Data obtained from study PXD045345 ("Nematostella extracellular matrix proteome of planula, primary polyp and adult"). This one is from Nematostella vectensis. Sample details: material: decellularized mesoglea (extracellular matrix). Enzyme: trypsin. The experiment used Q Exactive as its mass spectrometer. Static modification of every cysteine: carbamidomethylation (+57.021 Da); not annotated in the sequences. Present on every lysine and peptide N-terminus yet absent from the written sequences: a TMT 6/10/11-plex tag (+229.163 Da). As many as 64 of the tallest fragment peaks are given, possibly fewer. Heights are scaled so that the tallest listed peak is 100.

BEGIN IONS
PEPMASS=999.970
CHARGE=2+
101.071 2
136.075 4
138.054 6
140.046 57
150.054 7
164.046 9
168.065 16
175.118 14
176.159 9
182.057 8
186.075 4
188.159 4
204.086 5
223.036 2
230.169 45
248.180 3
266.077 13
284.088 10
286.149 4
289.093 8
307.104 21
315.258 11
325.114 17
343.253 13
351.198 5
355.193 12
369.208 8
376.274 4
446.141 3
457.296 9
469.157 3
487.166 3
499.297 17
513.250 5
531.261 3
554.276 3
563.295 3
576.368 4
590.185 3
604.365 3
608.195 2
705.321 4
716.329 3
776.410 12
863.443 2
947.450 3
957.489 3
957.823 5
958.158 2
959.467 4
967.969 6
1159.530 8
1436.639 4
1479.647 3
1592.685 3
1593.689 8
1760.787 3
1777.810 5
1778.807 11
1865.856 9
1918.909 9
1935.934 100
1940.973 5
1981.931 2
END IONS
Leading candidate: INFGDSEQNSDM[Oxidation]LQR (90%)
Modified residues: oxidation on M12 | Monoisotopic mass: 1997.9316 Da | Backbone bonds with an ion: 7 of 14 | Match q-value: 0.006 | Species: Nematostella vectensis | Precursor neutral mass: 1997.925 Da
Identified fragments: 175.118 is y1, 563.295 is y4, 343.253 is b1, 457.296 is b2, 604.365 is b3, 776.410 is b5, 863.443 is b6, 1436.639 is b11, 286.149 is y2-NH3, 499.297 is y4-CH4SO, 1159.530 is y10-CH4SO, 1592.685 is y14-CH4SO, 315.258 is a1, 576.368 is a3, 967.969 is p-CH4SO^2, 101.071 is immonium Q, 230.169 is tag ion